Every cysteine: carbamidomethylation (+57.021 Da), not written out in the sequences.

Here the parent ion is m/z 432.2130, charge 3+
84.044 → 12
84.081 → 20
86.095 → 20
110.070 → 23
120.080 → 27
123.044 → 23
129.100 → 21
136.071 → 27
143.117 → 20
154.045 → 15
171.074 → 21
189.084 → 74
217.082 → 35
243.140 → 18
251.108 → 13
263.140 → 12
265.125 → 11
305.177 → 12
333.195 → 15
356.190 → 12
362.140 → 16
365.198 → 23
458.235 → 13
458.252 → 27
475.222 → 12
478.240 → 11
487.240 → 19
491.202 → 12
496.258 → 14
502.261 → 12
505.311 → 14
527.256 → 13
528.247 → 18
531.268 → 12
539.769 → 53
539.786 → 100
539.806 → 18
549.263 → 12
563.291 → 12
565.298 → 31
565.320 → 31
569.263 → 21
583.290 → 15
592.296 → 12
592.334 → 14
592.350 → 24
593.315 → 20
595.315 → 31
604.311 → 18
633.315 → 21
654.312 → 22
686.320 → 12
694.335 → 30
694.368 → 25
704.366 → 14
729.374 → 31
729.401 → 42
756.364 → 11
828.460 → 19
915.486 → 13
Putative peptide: SEYSVHSSLASK
Assignment confidence: 99%
PTMs: none | Theoretical neutral mass: 1293.6201 Da | Error: -2.3 ppm | Explained intensity: 38% | Bond coverage: 7 of 11 | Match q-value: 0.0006 | Order taken from the database: S7-L9, A10-K12
Peak annotations: imm(E-H2O) (84.04), imm(K-NH3) (84.08), imm(L/I) (86.10), imm(H) (110.07), a2 (189.08), b2 (217.08), y3 (305.18), y7-H2O++ (356.19), b3-H2O (362.14), y7++ (365.20), y9++ (458.25), y10-NH3++ (531.27), y10++ (539.79), y6 (592.33), y11++ (604.31), y7 (729.40), y8 (828.46), y9 (915.49)

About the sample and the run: organism=Homo sapiens. Conditions of this sample: material: induced pluripotent stem cells; strain: 32R1-P32. The sample was digested using trypsin. Which instrument? TripleTOF 5600.